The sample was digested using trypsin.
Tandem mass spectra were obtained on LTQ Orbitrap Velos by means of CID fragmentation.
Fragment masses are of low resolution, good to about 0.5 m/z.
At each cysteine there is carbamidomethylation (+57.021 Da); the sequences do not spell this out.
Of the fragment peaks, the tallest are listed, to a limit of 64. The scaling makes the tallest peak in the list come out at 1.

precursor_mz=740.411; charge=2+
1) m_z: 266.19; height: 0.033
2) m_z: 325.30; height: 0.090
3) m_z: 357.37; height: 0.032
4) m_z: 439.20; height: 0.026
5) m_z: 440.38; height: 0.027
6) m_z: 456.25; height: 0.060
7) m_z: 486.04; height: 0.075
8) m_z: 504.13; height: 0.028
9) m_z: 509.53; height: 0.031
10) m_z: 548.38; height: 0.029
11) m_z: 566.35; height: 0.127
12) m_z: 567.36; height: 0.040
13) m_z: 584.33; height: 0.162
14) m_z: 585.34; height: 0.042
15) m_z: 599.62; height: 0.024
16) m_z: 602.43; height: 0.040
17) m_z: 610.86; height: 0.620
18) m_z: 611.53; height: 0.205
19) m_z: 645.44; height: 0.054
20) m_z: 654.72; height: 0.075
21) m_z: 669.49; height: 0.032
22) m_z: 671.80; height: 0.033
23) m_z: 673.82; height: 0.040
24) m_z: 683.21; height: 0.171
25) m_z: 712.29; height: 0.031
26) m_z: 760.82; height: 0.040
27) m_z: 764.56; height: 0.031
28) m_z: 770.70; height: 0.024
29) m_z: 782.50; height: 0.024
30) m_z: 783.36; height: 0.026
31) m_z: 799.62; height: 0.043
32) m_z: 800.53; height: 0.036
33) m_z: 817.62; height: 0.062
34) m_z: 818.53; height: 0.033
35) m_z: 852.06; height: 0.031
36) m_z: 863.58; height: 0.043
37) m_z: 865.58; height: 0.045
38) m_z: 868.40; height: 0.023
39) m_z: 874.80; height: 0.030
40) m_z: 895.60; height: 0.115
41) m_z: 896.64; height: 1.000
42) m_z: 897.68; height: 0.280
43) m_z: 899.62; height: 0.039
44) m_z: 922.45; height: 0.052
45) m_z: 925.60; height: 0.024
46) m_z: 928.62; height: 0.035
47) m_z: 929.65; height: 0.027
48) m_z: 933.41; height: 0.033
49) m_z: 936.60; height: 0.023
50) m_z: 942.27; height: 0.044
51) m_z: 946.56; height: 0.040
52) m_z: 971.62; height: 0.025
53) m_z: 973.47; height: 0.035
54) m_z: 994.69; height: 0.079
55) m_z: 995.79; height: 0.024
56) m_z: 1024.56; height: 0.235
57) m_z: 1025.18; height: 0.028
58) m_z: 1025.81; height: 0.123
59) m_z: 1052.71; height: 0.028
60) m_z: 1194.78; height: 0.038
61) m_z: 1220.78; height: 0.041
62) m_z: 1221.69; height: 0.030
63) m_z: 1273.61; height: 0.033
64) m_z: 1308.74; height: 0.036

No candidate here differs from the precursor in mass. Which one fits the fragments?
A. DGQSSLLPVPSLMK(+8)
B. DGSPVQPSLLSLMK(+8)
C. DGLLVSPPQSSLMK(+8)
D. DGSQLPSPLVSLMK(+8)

B, i.e. DGSPVQPSLLSLMK(+8).

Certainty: near certain
Matched peaks:
357.37 → b4
456.25 → b5
566.35 → b6-H2O
584.33 → b6
585.34 → b6 iso1
599.62 → y5
610.86 → y11++
683.21 → y13++
782.50 → y7-NH3
799.62 → y7
863.58 → b9-H2O
896.64 → y8
897.68 → y8 iso1
994.69 → b10
995.79 → b10 iso1
1024.56 → y9
1194.78 → b12
1220.78 → y11
1221.69 → y11 iso1
1308.74 → b13-NH3